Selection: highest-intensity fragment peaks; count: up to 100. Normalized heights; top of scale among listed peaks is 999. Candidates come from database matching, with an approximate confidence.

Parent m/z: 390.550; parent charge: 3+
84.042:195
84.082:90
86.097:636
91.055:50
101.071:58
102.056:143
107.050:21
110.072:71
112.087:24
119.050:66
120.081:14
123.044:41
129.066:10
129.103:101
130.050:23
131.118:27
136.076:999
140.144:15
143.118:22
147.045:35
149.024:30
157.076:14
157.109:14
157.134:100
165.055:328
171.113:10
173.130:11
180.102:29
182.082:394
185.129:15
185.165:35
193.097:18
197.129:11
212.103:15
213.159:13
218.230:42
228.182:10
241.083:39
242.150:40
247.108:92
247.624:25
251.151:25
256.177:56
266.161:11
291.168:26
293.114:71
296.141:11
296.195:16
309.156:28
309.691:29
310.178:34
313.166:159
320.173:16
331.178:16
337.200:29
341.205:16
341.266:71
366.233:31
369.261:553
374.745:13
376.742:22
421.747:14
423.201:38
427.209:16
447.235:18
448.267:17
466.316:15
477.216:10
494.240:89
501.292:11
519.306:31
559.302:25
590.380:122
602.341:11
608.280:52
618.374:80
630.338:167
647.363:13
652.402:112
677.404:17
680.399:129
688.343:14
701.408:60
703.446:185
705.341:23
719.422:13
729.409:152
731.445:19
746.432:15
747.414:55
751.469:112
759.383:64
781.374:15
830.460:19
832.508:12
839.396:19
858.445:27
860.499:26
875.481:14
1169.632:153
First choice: RYKAVLQEY, 99%
Molecular formula: C54H84N14O15 | Monoisotopic mass: 1168.6241 Da | Matched intensity: 42% | Backbone bonds with an ion: 6 of 8 | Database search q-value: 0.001 | From protein: E3 ubiquitin-protein ligase TRIM32 (TRIM32, Q13049) | Protein positions: 180-188 | Species: Homo sapiens | Neutral mass: 1168.628 Da
Matched peaks:
| m/z | ion |
|---|---|
| 84.082 | immonium K-17 |
| 86.097 | immonium L/I |
| 101.071 | immonium Q |
| 102.056 | immonium E |
| 112.087 | immonium R-17 |
| 136.076 | immonium Y |
| 182.082 | y1 |
| 251.151 | b4-18^2+ |
| 293.114 | y2-18 |
| 309.691 | b5^2+ |
| 320.173 | b2 |
| 366.233 | b6^2+ |
| 421.747 | b7-17^2+ |
| 448.267 | b3 |
| 501.292 | b4-18 |
| 519.306 | b4 |
| 590.380 | a5 |
| 618.374 | b5 |
| 705.341 | y6-17 |
| 1169.632 | parent |

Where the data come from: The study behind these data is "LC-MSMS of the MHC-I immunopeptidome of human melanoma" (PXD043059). The sample was sourced from Homo sapiens. Take into account that no protease digestion was applied to these peptides. Spectra from orbitrap.